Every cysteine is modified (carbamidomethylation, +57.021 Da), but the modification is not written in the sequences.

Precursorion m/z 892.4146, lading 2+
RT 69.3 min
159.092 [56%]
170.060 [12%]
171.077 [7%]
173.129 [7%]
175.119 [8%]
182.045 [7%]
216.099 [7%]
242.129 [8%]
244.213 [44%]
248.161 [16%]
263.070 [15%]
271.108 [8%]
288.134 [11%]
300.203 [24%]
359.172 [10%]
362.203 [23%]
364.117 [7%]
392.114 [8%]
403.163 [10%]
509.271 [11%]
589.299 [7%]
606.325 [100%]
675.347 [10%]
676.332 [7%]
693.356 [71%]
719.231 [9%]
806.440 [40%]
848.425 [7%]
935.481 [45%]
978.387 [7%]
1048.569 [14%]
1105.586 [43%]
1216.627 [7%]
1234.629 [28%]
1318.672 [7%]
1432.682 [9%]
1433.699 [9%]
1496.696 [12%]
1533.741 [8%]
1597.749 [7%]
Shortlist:
- WTDM(ox)EGLEISPFNTK (99%)
Calculated mass: 1782.8135 Da; Precursor error: +0.7 ppm; Intensity explained: 78%; Bond coverage: 13 of 14; From protein: Cation-transporting P-typeATPase, putative (EHI_065670, C4LZY3); Protein's organism: Entamoeba histolytica
Matched peaks: y2 at 248.161; y3 at 362.203; y4 at 509.271; y5 at 606.325; y6 at 693.356; y7 at 806.440; y8 at 935.481; y9 at 1048.569; y10 at 1105.586; y11 at 1234.629; y13 at 1496.696; y14 at 1597.749; b2 at 288.134; b3 at 403.163; b8 at 978.387; y5-NH3 at 589.299; y6-H2O at 675.347; y6-NH3 at 676.332; y11-H2O at 1216.627; y14-CH4SO at 1533.741; internal NT at 216.099; internal DM(ox) at 263.070; internal PFN at 359.172; internal TDM(ox) at 364.117; internal DM(ox)E at 392.114; imm. W at 159.092

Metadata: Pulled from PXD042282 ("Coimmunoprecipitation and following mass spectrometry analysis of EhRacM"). Organism of origin: Entamoeba histolytica HM-1:IMSS. Conditions of this sample: strain: HM-1:IMSS; material: trophozoites; genotype: HA-EhRacM overexpression; treatment: DSP crosslinking; medium: BIS medium; extract: anti-HA co-immunoprecipitation eluate. The proteins underwent trypsin digestion. The instrument was Orbitrap Fusion Lumos.